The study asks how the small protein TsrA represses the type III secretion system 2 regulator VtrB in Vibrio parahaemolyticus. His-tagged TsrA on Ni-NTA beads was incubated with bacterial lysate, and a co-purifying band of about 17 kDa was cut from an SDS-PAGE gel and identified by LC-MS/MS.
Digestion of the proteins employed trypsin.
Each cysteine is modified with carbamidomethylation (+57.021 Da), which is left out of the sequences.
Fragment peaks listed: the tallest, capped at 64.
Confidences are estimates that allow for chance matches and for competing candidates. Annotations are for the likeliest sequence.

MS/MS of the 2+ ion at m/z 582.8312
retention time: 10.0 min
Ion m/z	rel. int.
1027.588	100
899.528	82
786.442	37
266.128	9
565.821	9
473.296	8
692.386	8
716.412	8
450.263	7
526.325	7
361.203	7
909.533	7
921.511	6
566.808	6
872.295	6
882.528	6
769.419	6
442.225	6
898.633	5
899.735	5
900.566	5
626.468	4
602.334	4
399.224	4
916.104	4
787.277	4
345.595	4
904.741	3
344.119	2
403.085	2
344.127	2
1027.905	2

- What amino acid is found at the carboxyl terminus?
  R (arginine).

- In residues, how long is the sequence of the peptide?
  Number of residues: 10.

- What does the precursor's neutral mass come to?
  Taking the proton mass 1.00728 off the m/z and then multiplying by 2 gives 1163.648 Da.

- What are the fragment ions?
  y5 (602.334); y7 +AL (786.442); y8 +I (899.528); y8^2 (450.263); y9 +Q (1027.588); b2 +HQ (266.128); b6 (692.386); y7-17 (769.419); b3-18 (361.203)

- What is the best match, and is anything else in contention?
  HQIALEVQAR
ID confidence: 0.98